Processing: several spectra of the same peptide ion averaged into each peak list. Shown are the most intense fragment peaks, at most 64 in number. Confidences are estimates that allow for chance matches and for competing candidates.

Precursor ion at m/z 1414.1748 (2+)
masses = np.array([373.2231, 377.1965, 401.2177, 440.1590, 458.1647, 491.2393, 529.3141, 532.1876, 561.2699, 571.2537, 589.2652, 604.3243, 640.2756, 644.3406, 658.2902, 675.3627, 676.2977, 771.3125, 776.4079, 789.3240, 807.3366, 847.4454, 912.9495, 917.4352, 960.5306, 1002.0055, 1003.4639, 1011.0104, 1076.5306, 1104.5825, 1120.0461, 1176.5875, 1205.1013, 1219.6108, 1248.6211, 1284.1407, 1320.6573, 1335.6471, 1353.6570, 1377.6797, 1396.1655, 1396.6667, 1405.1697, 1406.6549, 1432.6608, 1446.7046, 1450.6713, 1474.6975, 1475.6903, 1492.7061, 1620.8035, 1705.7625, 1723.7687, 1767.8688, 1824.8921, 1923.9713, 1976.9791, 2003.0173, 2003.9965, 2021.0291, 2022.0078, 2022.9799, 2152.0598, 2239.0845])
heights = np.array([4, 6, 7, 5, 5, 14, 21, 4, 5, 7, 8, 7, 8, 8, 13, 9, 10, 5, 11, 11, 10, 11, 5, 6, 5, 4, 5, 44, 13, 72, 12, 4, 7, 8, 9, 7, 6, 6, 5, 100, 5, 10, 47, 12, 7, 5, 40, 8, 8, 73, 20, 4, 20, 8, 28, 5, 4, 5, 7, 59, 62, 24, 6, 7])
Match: EMASGLSMPVGFKN[Deamidated]GTDGSLATAINAMR
Confidence: confident
Modifications: deamidation on N14; Chemical formula: C118H195N33O41S3; Calculated monoisotopic mass: 2826.3350 Da; Explained intensity: 92%; Bonds covered: 23 of 27; From protein: Phospho-2-dehydro-3-deoxyheptonate aldolase, Tyr-sensitive (aroF, P00888); Species: Escherichia coli
Peaks accounted for:
| m/z | ion |
|---|---|
| 1377.68 | y14 |
| 1492.71 | y15 |
| 1104.58 | y11 |
| 2022.01 | y20 M+1 |
| 2021.03 | y20 |
| 1405.17 | parent-H2O++ |
| 1011.01 | y20++ |
| 1450.67 | b14 |
| 1824.89 | y18 |
| 2022.98 | y20 M+2 |
| 529.31 | int. PVGFK |
| 1620.80 | y16 |
| 1723.77 | b17 |
| 491.24 | y4 |
| 658.29 | b7-H2O |
| 1076.53 | y21++ |
| 1120.05 | y22++ |
| 776.41 | y7 |
| 789.32 | b8-H2O |
| 847.45 | y8 |
| 676.30 | b7 |
| 807.34 | b8 |
| 675.36 | y6 |
| 1248.62 | y25++ |
| 589.27 | b6 |
| 1475.69 | y15-NH3 |
| 1219.61 | y12 |
| 644.34 | int. PVGFKN[Deamidated] |
| 1767.87 | y17 |
| 1474.70 | y15-H2O |
| 604.32 | y5 |
| 2239.08 | y22 |
| 1432.66 | b14-H2O |
| 1205.10 | y24++ |
| 2004.00 | y20-NH3 |
| 571.25 | b6-H2O |
| 1284.14 | y26++ |
| 401.22 | int. PVGF |
| 1335.65 | b13 |
| 1320.66 | y13 |
| 2152.06 | y21 |
| 377.20 | y3 |
| 2003.02 | y20-H2O |
| 561.27 | a6 |
| 960.53 | y9 |
| 1923.97 | y19 |
| 1003.46 | b10 |
| 912.95 | y18++ |
| 1705.76 | b17-H2O |
| 1002.01 | y20-H2O++ |
| 1176.59 | y23++ |

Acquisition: Derived from Escherichia coli. Fragmentation | HCD.